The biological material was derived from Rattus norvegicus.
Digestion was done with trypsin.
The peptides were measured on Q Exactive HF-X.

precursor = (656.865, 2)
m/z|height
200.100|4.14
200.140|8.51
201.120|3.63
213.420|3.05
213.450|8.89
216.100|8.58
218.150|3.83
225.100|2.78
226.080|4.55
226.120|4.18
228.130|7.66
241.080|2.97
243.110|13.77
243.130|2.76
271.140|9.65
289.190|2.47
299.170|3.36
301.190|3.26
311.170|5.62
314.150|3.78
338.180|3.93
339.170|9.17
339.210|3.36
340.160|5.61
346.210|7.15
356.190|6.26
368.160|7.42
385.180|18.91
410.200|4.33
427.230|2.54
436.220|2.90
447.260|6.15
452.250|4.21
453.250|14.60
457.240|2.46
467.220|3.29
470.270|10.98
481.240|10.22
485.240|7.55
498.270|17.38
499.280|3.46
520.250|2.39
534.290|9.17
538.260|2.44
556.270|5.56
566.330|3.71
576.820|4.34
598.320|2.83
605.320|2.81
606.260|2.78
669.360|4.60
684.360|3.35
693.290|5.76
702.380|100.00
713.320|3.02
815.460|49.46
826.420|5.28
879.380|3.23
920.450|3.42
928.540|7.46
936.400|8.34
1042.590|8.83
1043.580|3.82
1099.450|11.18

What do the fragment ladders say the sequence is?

The precursor ion (m/z 656.865, charge 2+) has a neutral mass of 1311.715 Da.

The y-ion series, read from the C-terminus, with a start of 19.018 (water plus a proton):
y2 218.150: +199.132 = possibly A + K
y3 289.190: +71.040 = A
y4 346.210: +57.020 = G
y5 447.260: +101.050 = T
y6 534.290: +87.030 = S
y7 605.320: +71.030 = A
y8 702.380: +97.060 = P
y9 815.460: +113.080 = L/I
y10 928.540: +113.080 = L/I
y11 1042.590: +114.050 = N
Gap between the last y ion and the whole peptide (MH+): 270.13 = possibly N + R

b series | from N-terminus | start H+ (1.007):
b 271.140: +270.133 = possibly N + R
b 385.180: +114.040 = N
b 498.270: +113.090 = L/I

Reading, N- to C-terminus: [270.133]NLLPASTGA[199.132] (unresolved stretches are given as masses). Any L could be I.

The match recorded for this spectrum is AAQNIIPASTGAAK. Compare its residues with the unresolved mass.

Gap 270.133 -> AAQ (270.133)
Gap 199.132 -> AK (199.132)
The peptide's calculated mass is 1311.715 Da.

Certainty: 0.99
Identified fragments:
m/z 200.14: y2-H2O
m/z 201.12: y2-NH3
m/z 218.15: y2
m/z 243.11: internal QN
m/z 271.14: b3
m/z 289.19: y3
m/z 346.21: y4
m/z 356.19: internal QNI
m/z 368.16: b4-NH3
m/z 385.18: b4
m/z 427.23: internal AQNI
m/z 447.26: y5
m/z 470.27: a5
m/z 481.24: b5-NH3
m/z 498.27: b5
m/z 534.29: y6
m/z 576.82: y12-H2O++
m/z 605.32: y7
m/z 684.36: y8-H2O
m/z 702.38: y8
m/z 815.46: y9
m/z 928.54: y10
m/z 1042.59: y11